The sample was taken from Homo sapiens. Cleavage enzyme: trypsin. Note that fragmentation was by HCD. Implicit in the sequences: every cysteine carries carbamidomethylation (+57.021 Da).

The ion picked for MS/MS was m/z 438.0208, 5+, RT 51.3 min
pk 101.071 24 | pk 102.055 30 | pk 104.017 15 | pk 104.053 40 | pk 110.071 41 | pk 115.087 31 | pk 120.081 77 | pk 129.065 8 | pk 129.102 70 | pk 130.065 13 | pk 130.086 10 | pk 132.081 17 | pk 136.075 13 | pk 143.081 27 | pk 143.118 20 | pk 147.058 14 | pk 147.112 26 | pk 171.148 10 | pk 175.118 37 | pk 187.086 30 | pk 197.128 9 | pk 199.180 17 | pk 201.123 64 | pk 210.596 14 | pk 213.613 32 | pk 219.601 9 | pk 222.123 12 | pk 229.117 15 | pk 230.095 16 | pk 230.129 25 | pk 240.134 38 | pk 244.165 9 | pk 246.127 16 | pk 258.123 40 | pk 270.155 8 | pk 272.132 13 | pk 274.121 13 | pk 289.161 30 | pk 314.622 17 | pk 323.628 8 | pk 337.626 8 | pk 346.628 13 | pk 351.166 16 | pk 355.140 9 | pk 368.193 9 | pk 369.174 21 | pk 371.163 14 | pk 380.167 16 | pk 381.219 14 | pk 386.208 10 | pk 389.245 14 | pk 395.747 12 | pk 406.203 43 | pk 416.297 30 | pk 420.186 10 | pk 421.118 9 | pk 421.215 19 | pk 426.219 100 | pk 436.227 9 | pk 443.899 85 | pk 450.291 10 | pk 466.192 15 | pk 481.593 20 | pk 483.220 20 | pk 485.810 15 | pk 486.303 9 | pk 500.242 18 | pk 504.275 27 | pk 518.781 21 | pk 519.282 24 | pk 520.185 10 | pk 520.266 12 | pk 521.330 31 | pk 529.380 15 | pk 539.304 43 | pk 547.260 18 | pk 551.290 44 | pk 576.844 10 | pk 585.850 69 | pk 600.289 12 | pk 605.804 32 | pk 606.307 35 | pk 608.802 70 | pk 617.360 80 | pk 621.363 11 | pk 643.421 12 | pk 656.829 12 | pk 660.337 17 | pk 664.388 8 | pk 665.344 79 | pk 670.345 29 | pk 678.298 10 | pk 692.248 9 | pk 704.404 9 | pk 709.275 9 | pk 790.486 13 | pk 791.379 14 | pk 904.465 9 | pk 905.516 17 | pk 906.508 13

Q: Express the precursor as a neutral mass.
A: Taking the proton mass 1.00728 off the m/z and then multiplying by 5 gives 2185.068 Da.

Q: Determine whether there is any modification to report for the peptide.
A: None to report.

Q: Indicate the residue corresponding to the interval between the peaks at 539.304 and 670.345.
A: The spacing comes out at 131.041. That corresponds to methionine (M), residue mass 131.040.

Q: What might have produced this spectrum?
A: EKENQDLLDRFQMLHNR
P(correct): 99%
Other candidates: -

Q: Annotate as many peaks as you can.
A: y1 +R = 175.118, y2 +N = 289.161, y3 +H = 426.219, y3(2+) = 213.613, y4 +L = 539.304, y4(2+) = 270.155, y5 +M = 670.345, y8(2+) +RFQ = 551.290, y9(2+) +D = 608.802, y9(3+) = 406.203, y10(2+) +L = 665.344, y10(3+) = 443.899, y11(3+) +L = 481.593, y2-17 = 272.132, y9-17(2+) = 600.289, y10-17(2+) = 656.829, b2-18 = 240.134, b3-18 = 369.174, b4-18 = 483.220, a1 = 102.055, internal KENQ = 500.242, internal DRFQ = 547.260, imm. Q = 101.071, imm. M = 104.053, imm. H = 110.071, imm. F = 120.081

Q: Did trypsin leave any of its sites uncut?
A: Yes, 2; the enzyme did not cut after K2 and R10.

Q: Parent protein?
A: Centrosomal protein of 135 kDa (CEP135, Q66GS9), residues 873 to 889.